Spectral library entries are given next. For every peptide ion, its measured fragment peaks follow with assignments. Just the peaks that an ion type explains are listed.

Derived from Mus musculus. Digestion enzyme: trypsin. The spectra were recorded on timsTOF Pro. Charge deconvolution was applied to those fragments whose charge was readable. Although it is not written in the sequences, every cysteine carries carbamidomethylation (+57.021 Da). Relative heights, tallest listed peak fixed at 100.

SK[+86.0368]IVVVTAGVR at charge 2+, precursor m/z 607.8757
pico 800.4971 intens. 100 = y8; pico 913.5806 intens. 76 = y9;
pico 701.4297 intens. 55 = y7; pico 415.2538 intens. 39 = b3;
pico 302.1698 intens. 23 = b2; pico 514.3229 intens. 18 = b4;
pico 503.2926 intens. 14 = y5; pico 613.3901 intens. 12 = b5;
pico 712.4604 intens. 5 = b6; pico 1127.7119 intens. 4 = y10;
pico 402.2485 intens. 3 = y4; pico 486.3267 intens. 3 = a4;
pico 595.3793 intens. 2 = b5-H2O; pico 496.3115 intens. 2 = b4-H2O;
pico 598.8708 intens. 2 = parent-H2O^2; pico 585.3950 intens. 2 = a5;
pico 387.2601 intens. 2 = a3; pico 884.5404 intens. 2 = b8;
pico 694.4504 intens. 1 = b6-H2O; pico 284.1597 intens. 1 = b2-H2O;
pico 1040.6329 intens. 1 = b10; pico 813.5096 intens. 1 = b7;
pico 274.1781 intens. 1 = a2
Chance of being right: 0.90